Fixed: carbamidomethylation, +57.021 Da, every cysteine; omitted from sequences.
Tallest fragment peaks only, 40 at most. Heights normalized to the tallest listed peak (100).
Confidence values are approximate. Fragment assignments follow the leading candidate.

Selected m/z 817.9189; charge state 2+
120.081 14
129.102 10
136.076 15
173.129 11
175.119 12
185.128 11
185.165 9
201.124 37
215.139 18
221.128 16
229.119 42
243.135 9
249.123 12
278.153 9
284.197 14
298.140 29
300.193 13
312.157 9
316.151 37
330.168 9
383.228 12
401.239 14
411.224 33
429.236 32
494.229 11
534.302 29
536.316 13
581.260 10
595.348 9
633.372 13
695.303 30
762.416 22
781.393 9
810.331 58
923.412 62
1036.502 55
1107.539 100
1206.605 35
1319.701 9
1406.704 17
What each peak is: {"y1-H2O": 129.102, "AL internal": 185.128, "a2": 201.124, "b2": 229.119, "y2": 278.153, "LVA internal": 284.197, "b3-H2O": 298.140, "SLV internal": 300.193, "ESL-H2O internal": 312.157, "b3": 316.151, "ESL internal": 330.168, "a4": 401.239, "b4-H2O": 411.224, "b4": 429.236, "y4": 494.229, "y5": 581.260, "y6": 695.303, "y7": 810.331, "y8": 923.412, "y9": 1036.502, "y10": 1107.539, "y11": 1206.605, "y12": 1319.701}
Sequences that fit: {"VESLVALLN[+0.9840]NSSEMK": "95%"}
Molecular formula: C69H119N17O26S | Backbone bonds with an ion: 11 of 14 | Protein match: Mediator of RNA polymerase II transcription subunit 24 (MED24, O75448) | Protein positions: 554-568 | Neutral mass: 1633.823 Da | Order not shown by the fragments: V1-E2, S12-E13, M14-K15

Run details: Taxon: Homo sapiens. Proteins were cut into peptides with trypsin. The experiment used HCD for fragmentation.